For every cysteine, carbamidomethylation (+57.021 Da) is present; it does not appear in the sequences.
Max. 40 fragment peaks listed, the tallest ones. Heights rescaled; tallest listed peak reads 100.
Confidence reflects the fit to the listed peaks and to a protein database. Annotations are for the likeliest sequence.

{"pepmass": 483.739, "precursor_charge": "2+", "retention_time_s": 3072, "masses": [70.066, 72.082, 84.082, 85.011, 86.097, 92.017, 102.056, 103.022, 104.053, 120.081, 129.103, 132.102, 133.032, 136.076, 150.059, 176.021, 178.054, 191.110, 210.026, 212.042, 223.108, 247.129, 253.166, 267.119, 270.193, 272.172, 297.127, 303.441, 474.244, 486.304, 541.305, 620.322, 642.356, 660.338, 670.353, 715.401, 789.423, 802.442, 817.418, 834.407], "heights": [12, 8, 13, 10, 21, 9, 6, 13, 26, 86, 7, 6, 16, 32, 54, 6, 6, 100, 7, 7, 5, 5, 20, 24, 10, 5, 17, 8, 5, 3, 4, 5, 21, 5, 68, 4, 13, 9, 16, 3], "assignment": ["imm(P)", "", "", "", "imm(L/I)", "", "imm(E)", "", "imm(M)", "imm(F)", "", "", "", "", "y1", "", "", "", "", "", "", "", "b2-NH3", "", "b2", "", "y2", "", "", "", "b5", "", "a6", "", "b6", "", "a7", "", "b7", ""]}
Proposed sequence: LRPSSEFM [98%]
Formula: C42H67N11O13S; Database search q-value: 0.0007; Source protein: Guanylate kinase-associated protein mars (Dvir\GJ19758, B4MCM0); Location: 1132-1139; Organism: Drosophila virilis; Neutral mass: 965.463 Da

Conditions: Organism(s): Drosophila virilis. Recorded for this sample: treatment: FLAG pull-down of MSL2vir-FLAG; extract: anti-FLAG affinity purification, on-bead tryptic digest. Digestion of the proteins employed trypsin. Recorded with HCD fragmentation (instrument: Q Exactive HF).